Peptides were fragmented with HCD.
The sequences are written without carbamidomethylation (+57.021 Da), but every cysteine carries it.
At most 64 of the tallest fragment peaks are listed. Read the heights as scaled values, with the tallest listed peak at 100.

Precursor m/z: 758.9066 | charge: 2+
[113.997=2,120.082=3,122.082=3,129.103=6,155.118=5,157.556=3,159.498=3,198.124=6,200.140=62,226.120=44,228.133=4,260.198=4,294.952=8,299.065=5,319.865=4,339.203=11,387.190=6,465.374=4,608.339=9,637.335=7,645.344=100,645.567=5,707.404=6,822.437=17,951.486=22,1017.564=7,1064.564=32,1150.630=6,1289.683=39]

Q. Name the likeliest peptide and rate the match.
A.
1) NIPQLEDVSNFLK [99%]

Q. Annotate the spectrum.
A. 120.082 is imm(F), 129.103 is y1-H2O, 198.124 is internal PQ-CO, 200.140 is a2, 226.120 is internal PQ, 228.133 is b2, 260.198 is y2, 339.203 is internal IPQ, 608.339 is y5, 645.344 is y11++, 707.404 is y6, 822.437 is y7, 951.486 is y8, 1064.564 is y9, 1289.683 is y11

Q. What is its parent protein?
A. Tryptophan 5-hydroxylase 1 (TPH1, P17752), residues 210 to 222.